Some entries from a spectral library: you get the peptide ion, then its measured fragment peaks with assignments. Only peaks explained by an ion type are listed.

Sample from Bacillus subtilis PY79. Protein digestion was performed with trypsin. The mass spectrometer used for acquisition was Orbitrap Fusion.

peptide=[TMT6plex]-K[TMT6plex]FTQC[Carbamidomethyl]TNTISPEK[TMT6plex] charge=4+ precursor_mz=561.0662
120.081	38 <imm. F>
133.043	24 <imm. C(cam)>
157.098	39 <SP-CO internal>
185.093	19 <SP internal>
198.088	34 <TN-H2O internal>
199.108	40 <PE-CO internal>
216.099	39 <TN internal>
227.103	20 <PE internal>
230.171	363 <intact tag>
376.277	417 <y1+>
487.310	59 <y2-H2O+>
505.320	334 <y2+>
584.362	18 <y3-H2O+>
587.430	51 <b1+>
602.373	904 <y3+>
689.405	656 <y4+>
706.505	29 <a2+>
734.498	61 <b2+>
802.494	36 <y5+>
807.551	42 <a3+>
817.536	47 <b3-H2O+>
835.547	231 <b3+>
945.592	42 <b4-H2O+>
1095.642	242 <a5+>
1123.635	394 <b5+>
1196.689	171 <a6+>
1206.673	116 <b6-H2O+>
1224.675	358 <b6+>
1310.733	175 <a7+>
1320.715	112 <b7-H2O+>
1338.727	1000 <b7+>
1411.779	296 <a8+>
1421.764	604 <b8-H2O+>
1439.774	454 <b8+>
ID confidence: almost certain, 99%

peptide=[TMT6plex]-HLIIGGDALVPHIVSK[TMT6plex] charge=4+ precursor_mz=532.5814
110.072	54 <imm. H>
171.113	16 <IG internal>
187.072	10 <DA internal>
207.125	39 <PH-CO internal>
223.156	33 <y2-H2O++>
230.078	44 <GGD internal>
230.171	139 <intact tag>
235.120	284 <PH internal>
244.094	29 <GDA internal>
251.151	37 <HI internal>
301.115	102 <GGDA internal>
334.188	16 <VPH internal>
339.235	49 <a1+>
343.162	30 <IGGD internal>
348.204	75 <PHI internal>
357.178	20 <GDAL internal>
367.230	548 <b1+>
376.277	118 <y1+>
447.273	41 <LVPH internal>
452.320	85 <a2+>
463.309	261 <y2+>
480.315	854 <b2+>
561.373	17 <y8++>
562.378	484 <y3+>
565.404	299 <a3+>
593.399	485 <b3+>
675.462	372 <y4+>
706.484	45 <b4+>
812.522	266 <y5+>
891.566	21 <y6-H2O+>
909.574	1000 <y6+>
935.553	96 <b7+>
1006.591	67 <b8+>
1008.642	69 <y7+>
1119.671	11 <b9+>
1192.763	17 <y9+>
1421.836	46 <y12+>
ID confidence: almost certain, 99%